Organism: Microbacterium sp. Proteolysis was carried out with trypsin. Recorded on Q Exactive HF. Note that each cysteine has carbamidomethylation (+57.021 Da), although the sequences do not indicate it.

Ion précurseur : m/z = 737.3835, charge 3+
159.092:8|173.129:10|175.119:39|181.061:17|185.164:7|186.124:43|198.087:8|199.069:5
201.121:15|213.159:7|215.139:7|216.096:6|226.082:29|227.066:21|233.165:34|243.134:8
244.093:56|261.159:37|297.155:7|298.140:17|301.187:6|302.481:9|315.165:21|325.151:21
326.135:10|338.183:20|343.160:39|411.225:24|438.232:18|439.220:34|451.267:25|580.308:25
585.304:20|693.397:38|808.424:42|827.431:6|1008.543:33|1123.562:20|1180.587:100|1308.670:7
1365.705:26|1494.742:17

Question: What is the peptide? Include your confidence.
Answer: {"QDVLFIEGKGDSLDLELYR": "almost certain, 99%"}

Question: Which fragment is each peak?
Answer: y1 = 175.119, int VL-CO = 185.164, int GK = 186.124, int VL = 213.159, int IE-CO = 215.139, a2 = 216.096, b2-H2O = 226.082, b2-NH3 = 227.066, int LF-CO = 233.165, int IE = 243.134, b2 = 244.093, int LF = 261.159, a3 = 315.165, b3-H2O = 325.151, b3-NH3 = 326.135, y2 = 338.183, b3 = 343.160, b4-H2O = 438.232, b4-NH3 = 439.220, y3 = 451.267, y4 = 580.308, b5-H2O = 585.304, y5 = 693.397, y6 = 808.424, b7-H2O = 827.431, y8 = 1008.543, y9 = 1123.562, y10 = 1180.587, y11 = 1308.670, y12 = 1365.705, y13 = 1494.742

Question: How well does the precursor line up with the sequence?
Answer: Calc. m/z 737.3828, error +0.9 ppm.